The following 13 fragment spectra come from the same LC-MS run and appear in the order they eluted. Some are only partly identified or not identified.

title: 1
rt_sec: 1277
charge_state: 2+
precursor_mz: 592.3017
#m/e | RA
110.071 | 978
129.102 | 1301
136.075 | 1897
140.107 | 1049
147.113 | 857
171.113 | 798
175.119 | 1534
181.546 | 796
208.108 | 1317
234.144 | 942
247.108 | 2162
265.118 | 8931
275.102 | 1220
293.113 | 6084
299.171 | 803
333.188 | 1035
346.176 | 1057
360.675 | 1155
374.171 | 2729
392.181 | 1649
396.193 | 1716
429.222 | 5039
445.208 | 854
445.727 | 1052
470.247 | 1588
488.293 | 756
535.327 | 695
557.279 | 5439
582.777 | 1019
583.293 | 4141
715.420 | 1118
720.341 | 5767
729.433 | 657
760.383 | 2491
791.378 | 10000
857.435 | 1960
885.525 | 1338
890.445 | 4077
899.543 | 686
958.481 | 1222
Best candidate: QPTPPSEAAASK (90%)
Monoisotopic mass: 1182.5881 Da; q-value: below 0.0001
Annotated peaks: 147.113 -> y1; 234.144 -> y2; 760.383 -> y8; 857.435 -> y9; 429.222 -> y9^2; 958.481 -> y10; 129.102 -> y1-H2O; 208.108 -> b2-H2O; 299.171 -> a3; 583.293 -> precursor-H2O^2
Likely interfering peptide: EYVAYSHTGR, charge 2, m/z 591.78; its peaks: 175.119 -> y1; 293.113 -> b2; 333.188 -> y3; 392.181 -> b3; 470.247 -> y4; 557.279 -> y5; 720.341 -> y6; 791.378 -> y7; 890.445 -> y8

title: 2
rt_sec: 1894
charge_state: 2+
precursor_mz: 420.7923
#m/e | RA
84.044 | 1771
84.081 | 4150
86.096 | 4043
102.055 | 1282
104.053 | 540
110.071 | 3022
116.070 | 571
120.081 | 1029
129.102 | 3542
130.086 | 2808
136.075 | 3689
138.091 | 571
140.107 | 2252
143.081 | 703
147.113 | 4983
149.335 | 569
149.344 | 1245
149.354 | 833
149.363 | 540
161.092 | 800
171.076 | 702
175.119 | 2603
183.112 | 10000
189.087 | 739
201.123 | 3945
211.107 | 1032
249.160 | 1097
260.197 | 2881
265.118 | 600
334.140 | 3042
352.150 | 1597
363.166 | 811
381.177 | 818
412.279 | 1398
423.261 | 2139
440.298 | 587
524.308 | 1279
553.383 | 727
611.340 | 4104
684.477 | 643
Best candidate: RAVIILR (85%) / something unlisted (15%)
Monoisotopic mass: 839.5705 Da; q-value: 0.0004
Annotated peaks: 175.119 -> y1; 684.477 -> y6; 440.298 -> b4; 553.383 -> b5; 412.279 -> precursor-NH3^2; 86.096 -> imm. L/I

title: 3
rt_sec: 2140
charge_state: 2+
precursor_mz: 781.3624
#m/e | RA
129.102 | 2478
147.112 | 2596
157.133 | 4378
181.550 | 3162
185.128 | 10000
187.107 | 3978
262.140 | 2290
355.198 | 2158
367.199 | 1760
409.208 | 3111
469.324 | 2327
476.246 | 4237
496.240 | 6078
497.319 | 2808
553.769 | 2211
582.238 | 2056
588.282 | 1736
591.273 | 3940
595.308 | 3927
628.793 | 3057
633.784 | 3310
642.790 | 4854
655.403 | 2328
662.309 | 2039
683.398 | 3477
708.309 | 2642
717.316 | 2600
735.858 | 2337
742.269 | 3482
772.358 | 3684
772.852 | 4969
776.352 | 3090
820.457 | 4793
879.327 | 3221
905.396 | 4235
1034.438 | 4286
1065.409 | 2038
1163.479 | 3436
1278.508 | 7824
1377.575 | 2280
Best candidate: RAVGIWHC(cam)GSC(cam)MK (99%)
Monoisotopic mass: 1560.7112 Da; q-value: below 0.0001
Annotated peaks: 147.112 -> y1; 582.238 -> y5; 742.269 -> y6; 879.327 -> y7; 1065.409 -> y8; 497.319 -> b5; 683.398 -> b6; 820.457 -> b7; 642.790 -> b11^2; 708.309 -> b12^2; 129.102 -> y1-H2O; 553.769 -> b10-H2O^2; 633.784 -> b11-H2O^2; 469.324 -> a5; 655.403 -> a6; 772.358 -> precursor-H2O^2; 772.852 -> precursor-NH3^2
Likely interfering peptide: LAVDEEENADNNTK, charge 2, m/z 781.35; its peaks: 185.128 -> b2; 476.246 -> y4; 591.273 -> y5; 662.309 -> y6; 776.352 -> y7; 905.396 -> y8; 1034.438 -> y9; 1163.479 -> y10; 1278.508 -> y11; 1377.575 -> y12

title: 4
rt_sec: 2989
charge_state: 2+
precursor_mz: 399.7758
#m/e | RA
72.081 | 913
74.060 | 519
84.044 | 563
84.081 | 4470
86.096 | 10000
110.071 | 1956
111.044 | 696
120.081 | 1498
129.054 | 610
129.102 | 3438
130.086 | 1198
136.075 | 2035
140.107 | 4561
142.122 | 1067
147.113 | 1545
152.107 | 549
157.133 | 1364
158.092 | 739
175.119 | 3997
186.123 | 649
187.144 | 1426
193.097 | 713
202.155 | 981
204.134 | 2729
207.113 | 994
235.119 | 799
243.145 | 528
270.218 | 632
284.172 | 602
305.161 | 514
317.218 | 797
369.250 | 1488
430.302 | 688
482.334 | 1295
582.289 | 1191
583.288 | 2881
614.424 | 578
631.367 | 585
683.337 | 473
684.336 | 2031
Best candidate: IAILALGK (95%)
Monoisotopic mass: 797.5375 Da; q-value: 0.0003
Annotated peaks: 147.113 -> y1; 204.134 -> y2; 317.218 -> y3; 614.424 -> y6; 482.334 -> b5; 129.102 -> y1-H2O; 130.086 -> y1-NH3; 186.123 -> y2-H2O; 157.133 -> a2; 270.218 -> a3; 369.250 -> internal AILA; 84.081 -> imm. K-NH3; 86.096 -> imm. L/I

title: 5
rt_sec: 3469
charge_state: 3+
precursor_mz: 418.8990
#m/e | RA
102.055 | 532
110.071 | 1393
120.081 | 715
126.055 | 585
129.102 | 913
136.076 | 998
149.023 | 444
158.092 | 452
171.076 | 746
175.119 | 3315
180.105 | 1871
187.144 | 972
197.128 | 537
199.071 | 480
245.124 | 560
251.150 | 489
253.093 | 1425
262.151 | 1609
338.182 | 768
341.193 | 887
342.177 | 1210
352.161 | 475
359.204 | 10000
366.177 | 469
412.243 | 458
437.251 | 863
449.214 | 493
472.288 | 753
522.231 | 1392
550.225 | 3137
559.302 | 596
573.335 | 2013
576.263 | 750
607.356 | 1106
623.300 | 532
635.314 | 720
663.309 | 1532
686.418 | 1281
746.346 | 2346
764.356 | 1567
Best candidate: QLYDKGLVYR (90%)
Monoisotopic mass: 1253.6768 Da; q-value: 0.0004
Annotated peaks: 175.119 -> y1; 338.182 -> y2; 437.251 -> y3; 607.356 -> y5; 158.092 -> y1-NH3; 136.076 -> imm. Y
Likely interfering peptide: ESVDHLTIPSR, charge 3, m/z 418.55; its peaks: 262.151 -> y2; 359.204 -> y3; 472.288 -> y4; 573.335 -> y5; 686.418 -> y6

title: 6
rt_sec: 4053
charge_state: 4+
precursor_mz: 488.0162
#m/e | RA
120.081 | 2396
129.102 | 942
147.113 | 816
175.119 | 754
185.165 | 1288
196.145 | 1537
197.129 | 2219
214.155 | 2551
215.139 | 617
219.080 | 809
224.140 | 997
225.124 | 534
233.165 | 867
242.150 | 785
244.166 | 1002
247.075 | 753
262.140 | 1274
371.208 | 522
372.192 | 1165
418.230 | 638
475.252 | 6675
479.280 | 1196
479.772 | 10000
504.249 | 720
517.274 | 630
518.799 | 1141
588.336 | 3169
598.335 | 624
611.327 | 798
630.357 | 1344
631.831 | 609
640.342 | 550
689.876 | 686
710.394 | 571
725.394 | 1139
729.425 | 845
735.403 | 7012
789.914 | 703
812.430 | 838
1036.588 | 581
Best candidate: VLGTEAVQDPTKVEAHVR (90%)
Monoisotopic mass: 1948.0378 Da; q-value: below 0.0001
Annotated peaks: 175.119 -> y1; 611.327 -> y5; 710.394 -> y6; 1036.588 -> y9; 518.799 -> y9^2; 640.342 -> y11^2; 689.876 -> y12^2; 725.394 -> y13^2; 789.914 -> y14^2; 631.831 -> y11-NH3^2; 185.165 -> a2
Likely interfering peptide: QIFLGGVDK, charge 2, m/z 488.78; its peaks: 147.113 -> y1; 242.150 -> b2; 262.140 -> y2; 418.230 -> y4; 475.252 -> y5; 588.336 -> y6; 735.403 -> y7

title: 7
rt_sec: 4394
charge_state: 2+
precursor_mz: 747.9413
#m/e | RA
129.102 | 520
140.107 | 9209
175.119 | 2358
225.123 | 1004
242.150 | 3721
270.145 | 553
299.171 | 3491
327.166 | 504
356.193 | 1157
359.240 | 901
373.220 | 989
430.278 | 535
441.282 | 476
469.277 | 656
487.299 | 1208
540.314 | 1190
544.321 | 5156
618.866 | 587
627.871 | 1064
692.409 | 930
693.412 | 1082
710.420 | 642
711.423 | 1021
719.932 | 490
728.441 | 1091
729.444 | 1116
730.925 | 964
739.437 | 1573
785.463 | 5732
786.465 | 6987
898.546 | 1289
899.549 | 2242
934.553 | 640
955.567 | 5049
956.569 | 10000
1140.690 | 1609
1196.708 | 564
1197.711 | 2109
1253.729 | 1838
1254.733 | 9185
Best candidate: ASKKQQLLATAAHK (60%) / something unlisted (40%)
Annotated peaks: 711.423 -> y7; 1140.690 -> b11; 129.102 -> y1-H2O; 693.412 -> y7-H2O; 934.553 -> y9-H2O; 270.145 -> b3-NH3; 739.437 -> precursor-NH3^2

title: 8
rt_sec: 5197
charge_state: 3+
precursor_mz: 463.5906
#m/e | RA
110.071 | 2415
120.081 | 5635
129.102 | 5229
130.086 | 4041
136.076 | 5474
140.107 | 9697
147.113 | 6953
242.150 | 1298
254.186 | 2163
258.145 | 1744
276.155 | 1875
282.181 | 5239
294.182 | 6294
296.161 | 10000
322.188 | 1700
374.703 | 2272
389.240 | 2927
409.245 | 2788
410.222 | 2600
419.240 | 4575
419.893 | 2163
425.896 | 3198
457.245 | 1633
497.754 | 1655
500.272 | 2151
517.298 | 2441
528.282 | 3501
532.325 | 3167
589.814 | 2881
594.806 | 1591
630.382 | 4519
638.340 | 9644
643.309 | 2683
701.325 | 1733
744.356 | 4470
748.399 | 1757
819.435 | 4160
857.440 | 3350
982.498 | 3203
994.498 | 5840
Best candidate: LPVEAM(ox)VTILMR (55%) / IQNDAGVRIQFK (20%) / something unlisted (25%)
More than one peptide fits the precursor and some of the fragments.
Annotated peaks (top candidate): 419.240 -> y3; 532.325 -> y4; 589.814 -> y10^2; 638.340 -> y11^2; 425.896 -> y11^3; 857.440 -> b8

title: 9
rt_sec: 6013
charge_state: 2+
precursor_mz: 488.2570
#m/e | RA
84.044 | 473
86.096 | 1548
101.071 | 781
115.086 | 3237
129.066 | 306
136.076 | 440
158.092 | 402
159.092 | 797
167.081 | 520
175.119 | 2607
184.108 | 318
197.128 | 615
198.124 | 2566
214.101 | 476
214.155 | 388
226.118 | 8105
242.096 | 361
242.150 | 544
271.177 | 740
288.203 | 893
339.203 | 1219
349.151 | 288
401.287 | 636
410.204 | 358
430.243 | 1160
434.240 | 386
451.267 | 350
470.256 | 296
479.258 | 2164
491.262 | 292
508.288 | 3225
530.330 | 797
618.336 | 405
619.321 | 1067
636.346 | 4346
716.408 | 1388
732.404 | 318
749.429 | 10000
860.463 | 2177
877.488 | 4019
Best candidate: QMWEILR (99%)
Monoisotopic mass: 974.5008 Da; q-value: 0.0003
Annotated peaks: 175.119 -> y1; 288.203 -> y2; 401.287 -> y3; 530.330 -> y4; 716.408 -> y5; 158.092 -> y1-NH3; 271.177 -> y2-NH3; 242.096 -> b2-H2O; 101.071 -> a1; 84.044 -> imm. E-H2O; 86.096 -> imm. L/I; 159.092 -> imm. W

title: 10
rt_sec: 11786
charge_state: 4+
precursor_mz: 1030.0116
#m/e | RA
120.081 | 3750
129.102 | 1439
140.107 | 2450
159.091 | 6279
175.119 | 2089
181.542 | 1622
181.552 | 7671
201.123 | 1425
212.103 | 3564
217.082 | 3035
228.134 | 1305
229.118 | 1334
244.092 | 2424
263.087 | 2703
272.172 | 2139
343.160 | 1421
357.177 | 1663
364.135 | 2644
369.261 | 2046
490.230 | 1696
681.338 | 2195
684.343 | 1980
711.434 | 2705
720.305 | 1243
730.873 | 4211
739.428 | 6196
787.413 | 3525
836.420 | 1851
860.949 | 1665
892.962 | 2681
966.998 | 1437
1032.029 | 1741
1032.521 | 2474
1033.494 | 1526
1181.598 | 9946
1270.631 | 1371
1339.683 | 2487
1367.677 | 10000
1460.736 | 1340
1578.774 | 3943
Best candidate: RVLPC(cam)IPSEEWPNPPTLQEAGLSHTEVLFVQDLTDE (60%) / something unlisted (40%)
Annotated peaks: 263.087 -> y2; 364.135 -> y3; 720.305 -> y6; 369.261 -> b3; 739.428 -> b6; 1181.598 -> b10; 1367.677 -> b11; 684.343 -> b11^2; 1578.774 -> b13; 120.081 -> b2-NH3^2; 711.434 -> a6; 1339.683 -> a11; 201.123 -> internal LS; 212.103 -> internal PN; 217.082 -> internal SE; 228.134 -> internal VQ; 229.118 -> internal EV; 244.092 -> internal QD; 343.160 -> internal VQD; 357.177 -> internal QDL; 490.230 -> internal FVQD; 159.091 -> imm. W

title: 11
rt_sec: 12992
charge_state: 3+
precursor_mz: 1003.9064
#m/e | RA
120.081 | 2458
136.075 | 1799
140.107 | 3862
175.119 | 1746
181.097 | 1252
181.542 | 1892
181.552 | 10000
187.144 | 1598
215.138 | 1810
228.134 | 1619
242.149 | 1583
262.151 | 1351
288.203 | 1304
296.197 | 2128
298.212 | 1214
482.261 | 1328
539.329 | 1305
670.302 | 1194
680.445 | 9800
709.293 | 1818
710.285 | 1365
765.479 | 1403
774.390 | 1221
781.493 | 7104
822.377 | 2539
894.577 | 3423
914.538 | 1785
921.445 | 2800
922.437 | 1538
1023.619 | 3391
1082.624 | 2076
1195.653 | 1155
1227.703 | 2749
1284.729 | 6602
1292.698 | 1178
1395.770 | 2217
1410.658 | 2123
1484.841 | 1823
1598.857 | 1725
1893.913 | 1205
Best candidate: LSSLIIGPSKERTLSADASVNTLPVVVSR (60%) / something unlisted (40%)
Annotated peaks: 175.119 -> y1; 262.151 -> y2; 781.493 -> b8

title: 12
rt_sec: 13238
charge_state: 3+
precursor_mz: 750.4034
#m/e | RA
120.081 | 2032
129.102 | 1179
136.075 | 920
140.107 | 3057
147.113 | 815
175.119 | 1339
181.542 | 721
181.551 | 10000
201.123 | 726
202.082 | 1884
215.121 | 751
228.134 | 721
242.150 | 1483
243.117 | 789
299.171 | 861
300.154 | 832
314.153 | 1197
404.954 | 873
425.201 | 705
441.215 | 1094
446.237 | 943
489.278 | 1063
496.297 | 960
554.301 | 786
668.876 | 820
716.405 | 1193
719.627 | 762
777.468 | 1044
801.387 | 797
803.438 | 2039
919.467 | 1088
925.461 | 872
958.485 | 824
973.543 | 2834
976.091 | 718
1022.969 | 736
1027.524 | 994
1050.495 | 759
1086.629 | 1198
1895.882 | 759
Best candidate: SNILDSIC(cam)FLLGISNLSQVR (90%)
Monoisotopic mass: 2248.1886 Da; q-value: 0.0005
Annotated peaks: 175.119 -> y1; 489.278 -> y4; 716.405 -> y6; 803.438 -> y7; 973.543 -> y9; 1086.629 -> y10; 202.082 -> b2; 1050.495 -> b9; 120.081 -> imm. F

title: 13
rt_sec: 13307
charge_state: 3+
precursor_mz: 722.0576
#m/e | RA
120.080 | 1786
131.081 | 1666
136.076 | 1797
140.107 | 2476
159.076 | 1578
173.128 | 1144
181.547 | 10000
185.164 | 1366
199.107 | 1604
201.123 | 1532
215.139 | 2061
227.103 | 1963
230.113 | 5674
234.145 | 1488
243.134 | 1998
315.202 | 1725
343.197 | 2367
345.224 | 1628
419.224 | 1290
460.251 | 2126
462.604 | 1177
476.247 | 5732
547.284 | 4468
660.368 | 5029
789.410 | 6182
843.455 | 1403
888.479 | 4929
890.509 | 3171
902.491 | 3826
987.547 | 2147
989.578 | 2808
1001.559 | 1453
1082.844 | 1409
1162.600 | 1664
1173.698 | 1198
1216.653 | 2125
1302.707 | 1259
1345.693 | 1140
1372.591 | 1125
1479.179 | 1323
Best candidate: FIQSNNLKAHILTHANTNK (60%) / something unlisted (40%)
Annotated peaks: 131.081 -> y2^2; 547.284 -> y5; 888.479 -> y16^2; 476.247 -> b4; 230.113 -> y4-NH3^2; 120.080 -> imm. F

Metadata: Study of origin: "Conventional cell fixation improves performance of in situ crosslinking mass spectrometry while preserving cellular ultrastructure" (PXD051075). Species in the dataset: Escherichia coli and Homo sapiens. Conditions of this sample: strain: A549; material: cells; treatment: 4% formaldehyde fixation; dose: 1 mM labeling reagent; time: 30 min labeling; medium: Ham's F-12K with 10% FBS. The digest was prepared with trypsin. Instrument: Orbitrap Eclipse (fragmentation by HCD).